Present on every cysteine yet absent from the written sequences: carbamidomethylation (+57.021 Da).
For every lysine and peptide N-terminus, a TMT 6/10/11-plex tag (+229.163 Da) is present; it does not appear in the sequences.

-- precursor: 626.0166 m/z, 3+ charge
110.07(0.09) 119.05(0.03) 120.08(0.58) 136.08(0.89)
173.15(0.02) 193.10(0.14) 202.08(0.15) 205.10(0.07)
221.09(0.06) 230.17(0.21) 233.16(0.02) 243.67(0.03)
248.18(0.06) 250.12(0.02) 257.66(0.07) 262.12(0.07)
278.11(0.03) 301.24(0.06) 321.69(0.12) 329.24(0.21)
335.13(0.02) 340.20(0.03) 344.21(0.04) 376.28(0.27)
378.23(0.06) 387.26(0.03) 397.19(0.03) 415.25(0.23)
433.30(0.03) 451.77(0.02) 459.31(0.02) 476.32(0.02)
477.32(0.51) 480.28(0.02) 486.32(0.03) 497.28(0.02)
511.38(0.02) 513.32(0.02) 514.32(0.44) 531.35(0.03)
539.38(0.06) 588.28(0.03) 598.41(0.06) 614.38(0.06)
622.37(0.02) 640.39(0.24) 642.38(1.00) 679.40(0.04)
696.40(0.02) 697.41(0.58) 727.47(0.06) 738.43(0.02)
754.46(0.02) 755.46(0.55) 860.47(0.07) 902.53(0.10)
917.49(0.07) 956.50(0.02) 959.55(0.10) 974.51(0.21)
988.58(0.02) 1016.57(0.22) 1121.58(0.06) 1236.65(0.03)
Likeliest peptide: NAVQIFGGYGYTK
ID confidence: high, 99%
Other possibilities: none
Elemental formula: C82[13C]8H136N18[15N]2O23; Monoisotopic mass: 1875.0296 Da; Share of listed intensity explained: 84%; Backbone bonds with an ion: 12 of 12; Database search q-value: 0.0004
Annotation:
  642.38 b4
  136.08 Y immonium
  697.41 y4
  120.08 F immonium
  755.46 b5
  477.32 y2
  514.32 b3
  376.28 y1
  640.39 y3
  415.25 b2
  1016.57 b8
  974.51 y7
  230.17 tag ion
  193.10 int. GY-CO
  902.53 b6
  959.55 b7
  262.12 int. FGG
  917.49 y6
  860.47 y5
  205.10 int. FG
  727.47 a5
  614.38 a4
  1121.58 y8
  221.09 int. GY
  344.21 b1
  679.40 y4-H2O
  486.32 a3
  278.11 int. GGY
  340.20 y4-H2O^2+
  1236.65 b10
  387.26 a2
  956.50 y7-H2O
  459.31 y2-H2O
  335.13 int. GGYG
  738.43 b5-NH3
  988.58 a8
  622.37 y3-H2O

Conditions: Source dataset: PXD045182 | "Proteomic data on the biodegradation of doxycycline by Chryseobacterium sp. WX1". In terms of species, the sample is from Chryseobacterium sp. P567. Sample conditions: strain: WX1; material: cells; time: 24 h; medium: doxycycline degradation medium. Proteolysis was carried out with trypsin. The measurements used Orbitrap Exploris 480 as the mass spectrometer and HCD for fragmentation.